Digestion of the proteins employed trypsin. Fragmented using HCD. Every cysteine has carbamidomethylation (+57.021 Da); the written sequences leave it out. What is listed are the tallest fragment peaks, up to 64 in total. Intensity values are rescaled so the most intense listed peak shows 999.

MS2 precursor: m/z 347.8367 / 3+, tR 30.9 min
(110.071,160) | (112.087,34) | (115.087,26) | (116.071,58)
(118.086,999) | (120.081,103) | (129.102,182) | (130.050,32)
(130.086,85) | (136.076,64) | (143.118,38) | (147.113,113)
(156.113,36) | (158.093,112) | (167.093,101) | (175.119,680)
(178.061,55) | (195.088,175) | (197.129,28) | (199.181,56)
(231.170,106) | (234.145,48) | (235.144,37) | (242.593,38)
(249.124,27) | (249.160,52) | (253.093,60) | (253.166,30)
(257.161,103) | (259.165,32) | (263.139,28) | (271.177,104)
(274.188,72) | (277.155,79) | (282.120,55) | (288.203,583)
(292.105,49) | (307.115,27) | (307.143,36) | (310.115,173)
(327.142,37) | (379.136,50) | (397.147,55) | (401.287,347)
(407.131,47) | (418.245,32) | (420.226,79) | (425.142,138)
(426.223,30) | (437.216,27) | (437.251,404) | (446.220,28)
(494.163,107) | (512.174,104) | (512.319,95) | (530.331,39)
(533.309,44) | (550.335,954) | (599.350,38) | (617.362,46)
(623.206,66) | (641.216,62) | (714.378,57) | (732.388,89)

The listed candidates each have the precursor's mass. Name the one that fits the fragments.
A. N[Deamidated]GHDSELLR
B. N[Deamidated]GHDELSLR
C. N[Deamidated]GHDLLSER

The answer is N[Deamidated]GHDSELLR, option A. Count the b and y ions that match: 10 for A, 6 for B and 5 for C.

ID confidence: 99%
Peak annotations: 110.071: imm H | 112.087: imm R-17 | 158.093: y1-17 | 167.093: int GH-28 | 175.119: y1 | 195.088: int GH | 253.093: int HD | 271.177: y2-17 | 282.120: a3 | 288.203: y2 | 292.105: b3-18 | 310.115: b3 | 397.147: a4 | 401.287: y3 | 407.131: b4-18 | 425.142: b4 | 426.223: y7-18^2 | 494.163: b5-18 | 512.174: b5 | 512.319: y4-18 | 530.331: y4 | 599.350: y5-18 | 617.362: y5 | 623.206: b6-18 | 641.216: b6 | 714.378: y6-18 | 732.388: y6